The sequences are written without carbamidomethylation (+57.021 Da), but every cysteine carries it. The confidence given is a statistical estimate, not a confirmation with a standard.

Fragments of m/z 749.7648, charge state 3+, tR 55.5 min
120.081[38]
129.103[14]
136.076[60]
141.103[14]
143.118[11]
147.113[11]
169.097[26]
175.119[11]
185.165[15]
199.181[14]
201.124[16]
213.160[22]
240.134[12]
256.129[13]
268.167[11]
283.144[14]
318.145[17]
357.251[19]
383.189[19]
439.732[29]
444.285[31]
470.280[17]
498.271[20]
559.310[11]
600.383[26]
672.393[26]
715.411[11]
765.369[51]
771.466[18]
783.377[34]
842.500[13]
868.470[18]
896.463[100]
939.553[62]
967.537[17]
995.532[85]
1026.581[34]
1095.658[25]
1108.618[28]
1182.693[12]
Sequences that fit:
#1 RATYFGSIVLLSPAVIDSPLK, probability 99%
Formula: C105H171N25O29
Mass error: +2.3 ppm
Matched intensity: 85%
Source protein: Phospholipid transfer protein (PLTP, P55058)
Location: 304-324
Organism: Homo sapiens
Neutral mass: 2246.273 Da
Order not shown by the fragments: R1-S7, P19-L20
Peak identities: 120.081 = imm. F, 129.103 = y1-H2O, 136.076 = imm. Y, 141.103 = int. PA-CO, 147.113 = y1, 169.097 = int. PA, 185.165 = int. IV-CO, 201.124 = int. SI, 213.160 = int. IV, 256.129 = int. SPA, 268.167 = int. PAV, 357.251 = y3, 383.189 = b7-H2O^2, 439.732 = b8-H2O^2, 444.285 = y4, 470.280 = y9^2, 498.271 = b9^2, 559.310 = y5, 672.393 = y6, 765.369 = b7-H2O, 771.466 = y7, 783.377 = b7, 842.500 = y8, 868.470 = a8, 896.463 = b8, 939.553 = y9, 967.537 = a9, 995.532 = b9, 1026.581 = y10, 1108.618 = b10

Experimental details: The sample originates from Homo sapiens. How were the ions fragmented? By HCD.